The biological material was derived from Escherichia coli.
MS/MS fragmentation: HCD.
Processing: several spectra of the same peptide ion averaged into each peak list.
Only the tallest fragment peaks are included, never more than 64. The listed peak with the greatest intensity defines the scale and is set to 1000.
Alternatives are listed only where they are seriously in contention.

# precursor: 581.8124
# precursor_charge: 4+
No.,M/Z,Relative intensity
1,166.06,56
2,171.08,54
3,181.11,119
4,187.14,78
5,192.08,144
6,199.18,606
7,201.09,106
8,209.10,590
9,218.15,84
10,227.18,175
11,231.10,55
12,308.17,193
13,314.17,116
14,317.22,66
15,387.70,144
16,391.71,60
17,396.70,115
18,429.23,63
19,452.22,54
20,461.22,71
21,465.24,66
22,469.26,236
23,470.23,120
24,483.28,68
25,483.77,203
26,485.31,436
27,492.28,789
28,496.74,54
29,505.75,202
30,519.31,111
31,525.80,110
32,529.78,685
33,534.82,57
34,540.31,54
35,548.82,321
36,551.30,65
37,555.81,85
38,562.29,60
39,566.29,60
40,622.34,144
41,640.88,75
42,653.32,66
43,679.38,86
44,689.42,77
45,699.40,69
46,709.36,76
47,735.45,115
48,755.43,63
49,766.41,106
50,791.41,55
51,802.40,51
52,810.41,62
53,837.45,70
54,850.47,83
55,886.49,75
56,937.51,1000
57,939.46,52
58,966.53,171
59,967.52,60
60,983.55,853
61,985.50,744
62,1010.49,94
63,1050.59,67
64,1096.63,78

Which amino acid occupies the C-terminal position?
Lysine, i.e. K.

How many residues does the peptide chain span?
22 residues long.

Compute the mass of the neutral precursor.
The calculation (m/z − 1.00728) × 4 returns 2323.220 Da.

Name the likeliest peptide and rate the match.
AHVKGESTEALLPNM[Carbamidomethyl]VATSLAK
P(correct): 99%

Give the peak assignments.
a2 181.11
b2 209.10
y2 218.15
b3 308.17
EAL internal 314.17
b8-H2O 2+ 396.70
b9-H2O 2+ 461.22
b9 2+ 470.23
b10-H2O 2+ 496.74
b10 2+ 505.75
y5 519.31
b11 2+ 562.29
b6 622.34
y7 689.42
b7 709.36
b8 810.41
b9 939.46
b10 1010.49

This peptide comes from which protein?
Glycine--tRNA ligase beta subunit (glyS, P00961), residues 120 to 141.

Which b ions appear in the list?
b2, b3, b6, b7, b8, b9, b10 and b11.

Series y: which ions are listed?
y2, y5 and y7.

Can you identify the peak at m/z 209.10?
You are looking at b2 at m/z 209.10, which corresponds to the first 2 residues (AH), charge 1+.